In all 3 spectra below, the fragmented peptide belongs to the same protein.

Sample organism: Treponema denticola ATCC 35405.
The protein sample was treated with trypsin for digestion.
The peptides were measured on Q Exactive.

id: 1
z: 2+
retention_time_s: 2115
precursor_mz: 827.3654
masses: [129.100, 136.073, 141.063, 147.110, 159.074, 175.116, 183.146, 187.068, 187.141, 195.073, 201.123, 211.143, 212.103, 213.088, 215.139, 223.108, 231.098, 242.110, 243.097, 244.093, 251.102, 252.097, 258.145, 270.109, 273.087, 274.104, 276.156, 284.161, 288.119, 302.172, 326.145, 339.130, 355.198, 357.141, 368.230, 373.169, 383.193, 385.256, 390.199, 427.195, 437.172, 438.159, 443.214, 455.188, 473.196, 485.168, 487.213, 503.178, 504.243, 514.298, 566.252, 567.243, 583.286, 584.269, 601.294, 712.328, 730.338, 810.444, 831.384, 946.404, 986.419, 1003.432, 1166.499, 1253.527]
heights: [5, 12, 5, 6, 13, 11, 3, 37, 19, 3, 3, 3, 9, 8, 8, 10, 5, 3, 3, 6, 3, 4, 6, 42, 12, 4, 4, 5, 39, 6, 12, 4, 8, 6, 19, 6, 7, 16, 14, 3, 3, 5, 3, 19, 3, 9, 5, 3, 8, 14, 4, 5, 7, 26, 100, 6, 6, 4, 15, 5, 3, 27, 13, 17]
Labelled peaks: 147.110 (y1 +K); 276.156 (y2 +E); 390.199 (y3 +N); 504.243 (y4 +N); 601.294 (y5 +P); 730.338 (y6 +E); 831.384 (y7 +T); 946.404 (y8 +D); 1003.432 (y9 +G); 1166.499 (y10 +Y); 1253.527 (y11 +S); 187.068 (b2 +GE); 288.119 (b3 +T); 258.145 (y2-H2O); 373.169 (y3-NH3); 487.213 (y4-NH3); 583.286 (y5-H2O); 584.269 (y5-NH3); 712.328 (y6-H2O); 270.109 (b3-H2O); 383.193 (b4-H2O); 159.074 (a2); 201.123 (int LS); 212.103 (int PN); 213.088 (int ET-H2O); 215.139 (int TL); 223.108 (int SY-CO); 231.098 (int ET); 244.093 (int NE); 251.102 (int SY); 274.104 (int GDT); 284.161 (int TLS-H2O); 302.172 (int TLS); 326.145 (int PNN); 455.188 (int EPNN)
Leading candidate: GETLSYGDTEPNNEK 0.99

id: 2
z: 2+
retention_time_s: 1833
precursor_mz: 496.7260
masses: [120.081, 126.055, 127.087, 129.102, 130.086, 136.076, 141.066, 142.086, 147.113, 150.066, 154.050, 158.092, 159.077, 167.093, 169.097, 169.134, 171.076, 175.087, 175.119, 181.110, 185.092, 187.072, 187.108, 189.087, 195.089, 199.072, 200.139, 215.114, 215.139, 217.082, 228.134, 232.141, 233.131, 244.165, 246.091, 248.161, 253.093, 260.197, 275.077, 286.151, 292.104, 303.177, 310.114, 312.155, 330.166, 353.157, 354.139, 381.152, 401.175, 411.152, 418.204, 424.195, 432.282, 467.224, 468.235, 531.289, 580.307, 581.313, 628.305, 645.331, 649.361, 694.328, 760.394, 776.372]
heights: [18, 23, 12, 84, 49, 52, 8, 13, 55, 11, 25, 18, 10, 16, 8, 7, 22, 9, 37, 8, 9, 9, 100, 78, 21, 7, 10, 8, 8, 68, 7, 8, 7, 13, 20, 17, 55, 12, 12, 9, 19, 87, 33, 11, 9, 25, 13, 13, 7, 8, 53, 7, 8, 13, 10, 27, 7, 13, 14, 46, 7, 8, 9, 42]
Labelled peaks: 175.119 (y1 +R); 232.141 (y2 +G); 303.177 (y3 +A); 418.204 (y4 +D); 531.289 (y5 +I); 645.331 (y6 +N); 776.372 (y7 +M); 217.082 (b2 +SE); 158.092 (y1-NH3); 215.114 (y2-NH3); 286.151 (y3-NH3); 401.175 (y4-NH3); 628.305 (y6-NH3); 199.072 (b2-H2O); 189.087 (a2)
Leading candidate: SEMNIDAGR 0.99

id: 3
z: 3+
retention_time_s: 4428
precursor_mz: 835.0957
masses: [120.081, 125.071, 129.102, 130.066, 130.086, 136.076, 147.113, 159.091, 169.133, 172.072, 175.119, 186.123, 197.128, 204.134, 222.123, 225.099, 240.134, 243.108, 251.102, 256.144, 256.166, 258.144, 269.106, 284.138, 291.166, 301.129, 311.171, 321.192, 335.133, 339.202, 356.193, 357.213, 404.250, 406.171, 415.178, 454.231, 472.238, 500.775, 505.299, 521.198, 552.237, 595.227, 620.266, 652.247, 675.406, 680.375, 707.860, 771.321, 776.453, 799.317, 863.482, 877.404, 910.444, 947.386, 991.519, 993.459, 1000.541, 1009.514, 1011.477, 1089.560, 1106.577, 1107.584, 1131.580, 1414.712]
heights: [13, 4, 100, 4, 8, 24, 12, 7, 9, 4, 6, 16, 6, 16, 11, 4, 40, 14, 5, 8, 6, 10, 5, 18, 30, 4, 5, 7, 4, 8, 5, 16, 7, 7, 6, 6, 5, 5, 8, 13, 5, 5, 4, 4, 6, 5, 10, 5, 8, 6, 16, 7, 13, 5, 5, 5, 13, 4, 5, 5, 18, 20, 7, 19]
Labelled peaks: 147.113 (y1 +K); 204.134 (y2 +G); 291.166 (y3 +S); 404.250 (y4 +I); 505.299 (y5 +T); 675.406 (y7 +GI); 776.453 (y8 +T); 863.482 (y9 +S); 1000.541 (y10 +H); 500.775 (y10 2+); 1131.580 (y11 +M); 1414.712 (y13 +PW); 707.860 (y13 2+); 258.144 (b2 +EK); 357.213 (b3 +V); 472.238 (b4 +D); 877.404 (b8); 1089.560 (b10 +IV); 129.102 (y1-H2O); 130.086 (y1-NH3); 186.123 (y2-H2O); 240.134 (b2-H2O); 339.202 (b3-H2O); 454.231 (b4-H2O); 169.133 (int VP-CO); 172.072 (int GN); 197.128 (int VP); 225.099 (int HS); 243.108 (int GNA); 256.144 (int PW-CO); 269.106 (int MH); 284.138 (int PW); 335.133 (int YGN); 356.193 (int GNAI); 406.171 (int YGNA); 415.178 (int PWM); 552.237 (int PWMH); 136.076 (imm. Y); 159.091 (imm. W)
Leading candidate: EKVDYGNAIVPWMHSTGITISGK 0.99

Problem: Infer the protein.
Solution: TldD/PmbA family protein (TDE_1292, Q73N63).

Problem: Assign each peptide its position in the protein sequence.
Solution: SEMNIDAGR (35-43), GETLSYGDTEPNNEK (106-120), EKVDYGNAIVPWMHSTGITISGK (413-435).

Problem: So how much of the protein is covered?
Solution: Together they cover 47 out of 435 residues (11%).